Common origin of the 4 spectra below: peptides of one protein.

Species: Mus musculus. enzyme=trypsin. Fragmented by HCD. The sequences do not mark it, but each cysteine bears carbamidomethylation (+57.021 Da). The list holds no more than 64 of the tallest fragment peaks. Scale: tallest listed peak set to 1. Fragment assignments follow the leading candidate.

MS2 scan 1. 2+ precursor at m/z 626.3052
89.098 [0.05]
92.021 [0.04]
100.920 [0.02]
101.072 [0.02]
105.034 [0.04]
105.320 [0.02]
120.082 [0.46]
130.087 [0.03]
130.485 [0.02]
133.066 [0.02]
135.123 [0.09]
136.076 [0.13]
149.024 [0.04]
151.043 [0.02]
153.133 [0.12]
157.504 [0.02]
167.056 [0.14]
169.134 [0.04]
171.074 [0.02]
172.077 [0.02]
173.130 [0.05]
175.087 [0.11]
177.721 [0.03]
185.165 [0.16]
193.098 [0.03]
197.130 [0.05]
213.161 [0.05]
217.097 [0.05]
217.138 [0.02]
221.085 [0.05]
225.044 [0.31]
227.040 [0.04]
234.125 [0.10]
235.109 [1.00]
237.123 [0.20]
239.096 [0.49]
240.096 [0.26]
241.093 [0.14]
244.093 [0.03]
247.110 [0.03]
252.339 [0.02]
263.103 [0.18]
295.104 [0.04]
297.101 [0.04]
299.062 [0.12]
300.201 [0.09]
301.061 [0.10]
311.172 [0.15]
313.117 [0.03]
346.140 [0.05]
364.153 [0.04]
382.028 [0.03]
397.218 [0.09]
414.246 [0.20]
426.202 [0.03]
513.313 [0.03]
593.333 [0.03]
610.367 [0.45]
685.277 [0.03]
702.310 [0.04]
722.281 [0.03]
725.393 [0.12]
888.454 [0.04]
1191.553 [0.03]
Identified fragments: 120.082 is imm(F) | 135.123 is y1-H2O | 136.076 is imm(Y) | 153.133 is y1 | 169.134 is internal PV-CO | 197.130 is internal PV | 235.109 is a2 | 263.103 is b2 | 300.201 is y2 | 311.172 is internal PVN | 346.140 is b3-H2O | 364.153 is b3 | 397.218 is y3-NH3 | 414.246 is y3 | 426.202 is internal DPVN | 513.313 is y4 | 610.367 is y5 | 725.393 is y6 | 888.454 is y7
Shortlist:
1. DFTYDPVNFK(+6.02) | confident, 99%

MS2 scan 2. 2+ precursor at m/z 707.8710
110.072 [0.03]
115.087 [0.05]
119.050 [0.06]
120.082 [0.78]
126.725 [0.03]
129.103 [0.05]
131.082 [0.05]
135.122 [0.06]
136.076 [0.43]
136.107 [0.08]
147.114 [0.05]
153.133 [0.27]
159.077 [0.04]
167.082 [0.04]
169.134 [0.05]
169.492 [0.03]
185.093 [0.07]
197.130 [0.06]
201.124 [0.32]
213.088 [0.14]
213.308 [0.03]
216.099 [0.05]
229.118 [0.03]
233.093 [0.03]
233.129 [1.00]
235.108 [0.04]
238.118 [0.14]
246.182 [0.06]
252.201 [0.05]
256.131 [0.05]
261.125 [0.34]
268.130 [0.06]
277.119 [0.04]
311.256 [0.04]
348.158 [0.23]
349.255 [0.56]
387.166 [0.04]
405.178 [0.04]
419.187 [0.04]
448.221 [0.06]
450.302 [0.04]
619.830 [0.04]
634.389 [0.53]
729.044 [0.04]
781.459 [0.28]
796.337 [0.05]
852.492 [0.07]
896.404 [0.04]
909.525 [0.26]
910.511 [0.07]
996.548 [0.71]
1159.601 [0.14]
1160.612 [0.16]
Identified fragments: 120.082 is imm(F) | 131.082 is a2 | 135.122 is y1-H2O | 136.076 is imm(Y) | 136.107 is y1-NH3 | 153.133 is y1 | 159.077 is b2 | 167.082 is internal SP-H2O | 169.134 is internal PV-CO | 185.093 is internal SP | 197.130 is internal PV | 216.099 is internal SGA | 233.129 is internal PY-CO | 238.118 is b3-H2O | 252.201 is y2 | 256.131 is b3 | 261.125 is internal PY | 348.158 is internal SPY | 349.255 is y3 | 405.178 is internal PYSG | 419.187 is b4 | 450.302 is y4 | 619.830 is y12-H2O 2+ | 634.389 is y6 | 781.459 is y7 | 852.492 is y8 | 909.525 is y9 | 996.548 is y10 | 1159.601 is y11 | 1160.612 is y11 isotope
Shortlist:
1. ASPYSGAFPSTPVK(+6.02) | confident, 99%

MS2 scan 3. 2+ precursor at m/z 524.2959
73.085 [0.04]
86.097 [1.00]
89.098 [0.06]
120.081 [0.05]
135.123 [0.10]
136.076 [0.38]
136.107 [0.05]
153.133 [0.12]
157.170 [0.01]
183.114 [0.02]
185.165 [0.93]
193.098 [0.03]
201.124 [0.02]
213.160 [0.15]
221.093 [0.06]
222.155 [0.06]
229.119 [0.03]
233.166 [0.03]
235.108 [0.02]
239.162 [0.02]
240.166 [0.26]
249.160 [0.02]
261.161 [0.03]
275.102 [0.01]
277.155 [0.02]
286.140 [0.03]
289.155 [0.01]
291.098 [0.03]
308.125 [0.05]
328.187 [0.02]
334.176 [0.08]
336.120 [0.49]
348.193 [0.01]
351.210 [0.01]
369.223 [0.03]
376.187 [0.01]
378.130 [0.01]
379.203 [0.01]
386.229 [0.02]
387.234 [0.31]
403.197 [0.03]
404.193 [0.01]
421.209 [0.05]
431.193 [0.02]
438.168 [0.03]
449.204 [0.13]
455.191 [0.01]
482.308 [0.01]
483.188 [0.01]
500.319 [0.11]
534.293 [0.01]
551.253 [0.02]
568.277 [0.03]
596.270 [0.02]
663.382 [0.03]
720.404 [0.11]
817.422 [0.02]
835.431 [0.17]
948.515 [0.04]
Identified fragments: 86.097 is imm(L/I) | 120.081 is imm(F) | 135.123 is y1-H2O | 136.076 is imm(Y) | 136.107 is y1-NH3 | 153.133 is y1 | 185.165 is a2 | 193.098 is internal GY-CO | 201.124 is internal LD-CO | 213.160 is b2 | 221.093 is internal GY | 222.155 is y2-H2O | 229.119 is internal LD | 233.166 is internal LF-CO | 235.108 is internal FS | 240.166 is y2 | 249.160 is internal YL-CO | 261.161 is internal LF | 277.155 is internal YL | 286.140 is internal LDG | 328.187 is b3 | 334.176 is internal GYL | 336.120 is internal DGY | 348.193 is internal LFS | 369.223 is y3-H2O | 387.234 is y3 | 449.204 is internal LDGY | 482.308 is y4-H2O | 500.319 is y4 | 663.382 is y5 | 720.404 is y6 | 817.422 is y7-H2O | 835.431 is y7 | 948.515 is y8
Shortlist:
1. VLDGYLFSK(+6.02) | confident, 99%

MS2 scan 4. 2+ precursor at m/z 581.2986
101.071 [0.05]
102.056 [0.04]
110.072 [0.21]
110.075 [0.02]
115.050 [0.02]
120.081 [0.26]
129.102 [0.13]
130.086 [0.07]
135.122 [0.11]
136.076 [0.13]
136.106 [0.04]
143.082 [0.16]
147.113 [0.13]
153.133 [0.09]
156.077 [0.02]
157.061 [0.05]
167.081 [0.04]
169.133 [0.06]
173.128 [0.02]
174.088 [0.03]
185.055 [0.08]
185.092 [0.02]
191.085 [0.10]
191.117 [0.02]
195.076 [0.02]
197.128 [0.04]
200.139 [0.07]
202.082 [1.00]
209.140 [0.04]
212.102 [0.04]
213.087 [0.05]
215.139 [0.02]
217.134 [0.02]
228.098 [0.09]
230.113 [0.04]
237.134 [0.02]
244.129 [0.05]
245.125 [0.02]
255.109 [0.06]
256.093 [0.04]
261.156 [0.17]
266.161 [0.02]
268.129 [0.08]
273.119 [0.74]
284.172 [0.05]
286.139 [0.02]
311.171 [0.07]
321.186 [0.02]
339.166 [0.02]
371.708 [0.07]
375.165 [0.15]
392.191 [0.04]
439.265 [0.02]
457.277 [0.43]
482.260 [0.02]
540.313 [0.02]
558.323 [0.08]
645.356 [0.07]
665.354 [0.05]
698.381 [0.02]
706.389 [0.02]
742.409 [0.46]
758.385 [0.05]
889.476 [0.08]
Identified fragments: 120.081 is imm(F) | 129.102 is y1-H2O | 130.086 is y1-NH3 | 147.113 is y1 | 167.081 is internal PS-H2O | 169.133 is internal PV-CO | 174.088 is a2 | 185.055 is b2-NH3 | 185.092 is internal PS | 197.128 is internal PV | 202.082 is b2 | 244.129 is y2-NH3 | 245.125 is a3 | 255.109 is b3-H2O | 256.093 is b3-NH3 | 261.156 is y2 | 268.129 is internal PST-H2O | 273.119 is b3 | 286.139 is internal PST | 311.171 is internal PVN | 371.708 is y7 2+ | 439.265 is y4-H2O | 457.277 is y4 | 482.260 is internal PSTPV | 540.313 is y5-H2O | 558.323 is y5 | 645.356 is y6 | 742.409 is y7 | 889.476 is y8
Shortlist:
1. SNAFPSTPVNK | confident, 99%

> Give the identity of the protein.
Sucrase-isomaltase, intestinal (Mgam, A0A571BF69).